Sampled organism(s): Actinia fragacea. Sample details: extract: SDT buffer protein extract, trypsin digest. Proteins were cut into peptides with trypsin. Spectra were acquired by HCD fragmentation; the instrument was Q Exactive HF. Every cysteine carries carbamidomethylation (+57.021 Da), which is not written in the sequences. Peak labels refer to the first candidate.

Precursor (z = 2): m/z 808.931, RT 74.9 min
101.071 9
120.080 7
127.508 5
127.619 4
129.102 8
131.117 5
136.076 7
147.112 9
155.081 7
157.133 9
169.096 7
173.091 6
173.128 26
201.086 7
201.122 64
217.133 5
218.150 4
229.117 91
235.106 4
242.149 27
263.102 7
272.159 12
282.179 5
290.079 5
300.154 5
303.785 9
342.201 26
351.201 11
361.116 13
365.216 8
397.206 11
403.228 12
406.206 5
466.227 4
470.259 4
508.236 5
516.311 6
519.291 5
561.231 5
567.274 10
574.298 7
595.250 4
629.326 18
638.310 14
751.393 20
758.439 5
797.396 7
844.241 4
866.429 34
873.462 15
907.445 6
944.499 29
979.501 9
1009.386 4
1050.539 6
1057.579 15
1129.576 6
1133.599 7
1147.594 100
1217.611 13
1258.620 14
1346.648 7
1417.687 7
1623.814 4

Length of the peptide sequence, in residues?
Residues: 15.

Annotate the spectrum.
y11 1147.594
b2 229.117
a2 201.122
y8 866.429
internal IQ 242.149
b3 342.201
y7 751.393
y12-H2O 2+ 629.326
y6 638.310
y12-NH3 1258.620
internal PAID 397.206
y3 351.201
y5 567.274
y9 979.501
y1 147.112
Imm-Q 101.071
y1-H2O 129.102
y11 2+ 574.298
internal PA 169.096
Imm-F 120.080
internal AT-H2O 155.081
y10 1050.539
y11-H2O 1129.576
internal AT 173.091
internal PAI 282.179
internal AID 300.154
b4 470.259
y4 466.227

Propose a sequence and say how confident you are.
DLIQPAIDLATN(deam)GFK - firm

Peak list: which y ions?
y1, y3, y4, y5, y6, y7, y8, y9, y10 and y11.